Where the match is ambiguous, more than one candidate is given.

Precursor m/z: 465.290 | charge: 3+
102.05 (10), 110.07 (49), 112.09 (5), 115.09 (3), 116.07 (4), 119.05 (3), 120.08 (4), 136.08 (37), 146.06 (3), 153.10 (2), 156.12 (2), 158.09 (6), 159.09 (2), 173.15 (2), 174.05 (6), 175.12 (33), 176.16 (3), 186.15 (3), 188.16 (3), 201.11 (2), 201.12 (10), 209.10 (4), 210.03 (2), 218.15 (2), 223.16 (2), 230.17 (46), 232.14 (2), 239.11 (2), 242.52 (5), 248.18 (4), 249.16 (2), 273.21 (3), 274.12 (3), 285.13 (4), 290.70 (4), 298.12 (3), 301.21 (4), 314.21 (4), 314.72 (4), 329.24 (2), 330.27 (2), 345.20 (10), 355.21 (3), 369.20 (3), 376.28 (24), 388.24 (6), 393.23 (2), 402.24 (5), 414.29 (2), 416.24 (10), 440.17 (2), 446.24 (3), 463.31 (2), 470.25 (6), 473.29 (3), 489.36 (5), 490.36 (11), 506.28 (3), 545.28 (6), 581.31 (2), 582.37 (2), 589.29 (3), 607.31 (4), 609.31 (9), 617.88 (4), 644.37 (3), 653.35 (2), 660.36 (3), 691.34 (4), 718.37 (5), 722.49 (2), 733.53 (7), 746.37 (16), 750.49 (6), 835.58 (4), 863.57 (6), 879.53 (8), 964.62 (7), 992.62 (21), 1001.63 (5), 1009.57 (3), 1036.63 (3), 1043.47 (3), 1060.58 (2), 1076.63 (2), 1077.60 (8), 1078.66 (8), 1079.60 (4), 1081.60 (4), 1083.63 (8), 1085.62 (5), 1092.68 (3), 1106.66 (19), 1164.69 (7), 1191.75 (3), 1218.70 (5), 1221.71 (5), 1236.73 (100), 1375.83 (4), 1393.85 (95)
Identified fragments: 175.12 is y1 | 402.24 is y3 | 644.37 is y5 | 1001.63 is y6 | 393.23 is b1 | 750.49 is b2 | 863.57 is b3 | 992.62 is b4 | 1106.66 is b5 | 158.09 is y1-NH3 | 722.49 is a2 | 835.58 is a3 | 964.62 is a4 | 1078.66 is a5 | 1393.85 is precursor | 102.05 is E immonium | 112.09 is R-NH3 immonium | 136.08 is Y immonium | 230.17 is intact tag
Match: [TMT6plex]-YK[TMT6plex]IENIR (medium); [TMT6plex]-YK[TMT6plex]EIINR (very low)
More than one peptide fits the precursor and some of the fragments.
Observed mass: 1392.848 Da

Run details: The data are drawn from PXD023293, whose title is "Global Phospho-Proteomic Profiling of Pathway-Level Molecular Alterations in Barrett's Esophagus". Organism: Homo sapiens. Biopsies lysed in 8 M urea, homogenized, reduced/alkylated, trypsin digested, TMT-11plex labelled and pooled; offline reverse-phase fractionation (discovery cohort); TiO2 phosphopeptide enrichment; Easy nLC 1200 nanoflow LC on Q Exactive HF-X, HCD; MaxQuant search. Sample conditions: material: esophageal biopsy; multiplexed: Barrett's esophagus, paired adjacent normal and non-Barrett's control biopsies. Peptides were generated by digestion with trypsin. Tandem mass spectra were obtained on Q Exactive HF-X. These are deconvoluted peaks, so an ion of higher charge, the precursor included, can appear at its 1+ m/z.